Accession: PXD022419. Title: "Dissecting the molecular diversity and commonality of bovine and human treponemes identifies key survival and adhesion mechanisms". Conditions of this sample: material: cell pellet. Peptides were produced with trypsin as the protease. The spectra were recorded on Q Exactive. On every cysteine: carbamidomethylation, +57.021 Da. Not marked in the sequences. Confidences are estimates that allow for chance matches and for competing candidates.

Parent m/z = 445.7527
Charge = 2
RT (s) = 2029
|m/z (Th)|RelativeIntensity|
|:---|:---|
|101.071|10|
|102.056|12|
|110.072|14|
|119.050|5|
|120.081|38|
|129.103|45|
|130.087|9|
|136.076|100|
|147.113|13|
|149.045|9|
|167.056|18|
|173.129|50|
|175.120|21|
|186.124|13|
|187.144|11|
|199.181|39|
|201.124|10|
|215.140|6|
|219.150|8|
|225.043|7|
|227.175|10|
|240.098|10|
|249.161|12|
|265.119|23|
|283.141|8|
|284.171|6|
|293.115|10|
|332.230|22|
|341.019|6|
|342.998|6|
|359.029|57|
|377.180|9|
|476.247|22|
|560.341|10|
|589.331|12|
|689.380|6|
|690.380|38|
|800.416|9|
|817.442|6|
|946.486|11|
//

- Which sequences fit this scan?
  SLTLVSDR (confidence 99%)

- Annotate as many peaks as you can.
  a2: 173.13
y6: 690.38
y4: 476.25
y1: 175.12
y5: 589.33
b2: 201.12
y3: 377.18
Another precursor seems to contribute: LLYEQEIDGKK (3+, m/z 445.91): y1 147.11, b2 227.18, y3 332.23, y5 560.34, y6 689.38, y7 817.44, y8 946.49